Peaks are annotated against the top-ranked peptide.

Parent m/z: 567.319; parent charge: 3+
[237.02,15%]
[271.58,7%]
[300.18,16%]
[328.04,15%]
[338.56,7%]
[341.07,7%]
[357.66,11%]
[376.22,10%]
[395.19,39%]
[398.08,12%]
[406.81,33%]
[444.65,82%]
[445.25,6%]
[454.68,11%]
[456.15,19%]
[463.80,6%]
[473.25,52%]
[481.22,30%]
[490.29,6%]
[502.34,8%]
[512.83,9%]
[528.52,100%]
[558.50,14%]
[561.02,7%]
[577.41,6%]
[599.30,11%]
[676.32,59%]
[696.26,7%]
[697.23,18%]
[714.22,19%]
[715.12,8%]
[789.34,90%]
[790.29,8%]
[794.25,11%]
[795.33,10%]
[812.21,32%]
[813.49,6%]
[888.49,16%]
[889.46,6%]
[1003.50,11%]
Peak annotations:
- y(2)(2+), 237.02
- y(3)-H3PO4(2+), 271.58
- y(4)-H3PO4(2+), 300.18
- y(5)-H3PO4(2+), 357.66
- y(1), 376.22
- b(5)(2+), 395.19
- y(5)-NH3(2+) or y(5)-H2O(2+), 398.08
- y(5)(2+), 406.81
- b(6)(2+), 444.65
- y(6)(2+), 456.15
- y(7)-H3PO4(2+), 463.80
- y(2), 473.25
- b(7)(2+), 502.34
- y(7)(2+), 512.83
- b(3), 577.41
- y(4)-H3PO4, 599.30
- b(4), 676.32
- y(4), 697.23
- y(5)-H3PO4, 714.22
- y(5)-H3PO4 iso1, 715.12
- b(5), 789.34
- b(5) iso1, 790.29
- y(5)-H2O, 794.25
- y(5), 812.21
- y(6)-H3PO4, 813.49
- b(6), 888.49
- b(6) iso1, 889.46
- b(7), 1003.50
Best match: [TMT6plex]-SFLVIVDGS[Phospho]PK[TMT6plex] (0.99)
Share of listed intensity explained: 74%
Backbone bonds with an ion: 7 of 10
Taxon: Homo sapiens

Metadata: The sample derives from Homo sapiens. The sample: material: liver biopsy; clinical group: chronic hepatitis C virus infection; treatment: before and after direct-acting antiviral therapy mixed in TMT plex. The mass spectrometer used for acquisition was Orbitrap Fusion. Fragments were measured at unit resolution, so match them within 0.5 m/z.